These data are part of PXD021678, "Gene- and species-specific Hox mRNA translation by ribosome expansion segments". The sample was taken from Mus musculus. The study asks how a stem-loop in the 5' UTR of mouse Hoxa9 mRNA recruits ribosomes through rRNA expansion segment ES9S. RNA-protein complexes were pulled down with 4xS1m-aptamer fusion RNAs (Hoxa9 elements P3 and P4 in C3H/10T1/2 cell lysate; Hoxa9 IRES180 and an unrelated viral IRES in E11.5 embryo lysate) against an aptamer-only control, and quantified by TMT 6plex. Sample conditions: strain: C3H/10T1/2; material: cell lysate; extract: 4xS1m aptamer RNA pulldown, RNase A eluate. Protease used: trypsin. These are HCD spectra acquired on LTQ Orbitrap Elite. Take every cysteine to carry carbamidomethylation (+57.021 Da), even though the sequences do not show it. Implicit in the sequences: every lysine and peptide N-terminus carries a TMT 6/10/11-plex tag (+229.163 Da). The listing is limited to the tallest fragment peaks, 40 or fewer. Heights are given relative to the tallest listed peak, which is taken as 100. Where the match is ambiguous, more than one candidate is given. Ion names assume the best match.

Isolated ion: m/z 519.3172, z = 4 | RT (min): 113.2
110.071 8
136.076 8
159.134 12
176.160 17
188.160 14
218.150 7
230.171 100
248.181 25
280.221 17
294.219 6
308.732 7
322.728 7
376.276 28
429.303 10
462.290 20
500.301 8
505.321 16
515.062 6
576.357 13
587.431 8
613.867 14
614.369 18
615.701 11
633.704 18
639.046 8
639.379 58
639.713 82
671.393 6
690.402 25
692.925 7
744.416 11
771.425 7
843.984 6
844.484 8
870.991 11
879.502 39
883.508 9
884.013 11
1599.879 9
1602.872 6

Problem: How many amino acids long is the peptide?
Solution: The peptide is 11 residues long.

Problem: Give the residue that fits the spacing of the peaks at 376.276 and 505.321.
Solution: The difference is 129.045, which corresponds to glutamate (E), residue mass 129.043.

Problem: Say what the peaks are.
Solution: cleaved tag (230.171) | y(1) (376.276) | y(4) (690.402) | b(7)+++ (462.290) | y(2) (505.321) | y(3) (576.357) | y(10)++ (744.416) | b(1) (587.431) | b(8)+++ (500.301) | b(7)++ (692.925) | b(2)++ (322.728) | precursor-NH3++++ (515.062) | b(1)++ (294.219)

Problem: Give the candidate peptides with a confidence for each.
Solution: KGPGKNDNAEK, 99%

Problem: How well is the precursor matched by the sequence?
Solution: Error +2.1 ppm vs. calculated m/z 519.3161.

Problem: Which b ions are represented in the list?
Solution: b1, b2, b7 and b8.

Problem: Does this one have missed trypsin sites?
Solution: Missed cleavage count: 2; located after K1 and K5.

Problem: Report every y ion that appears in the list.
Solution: y1, y2, y3, y4 and y10.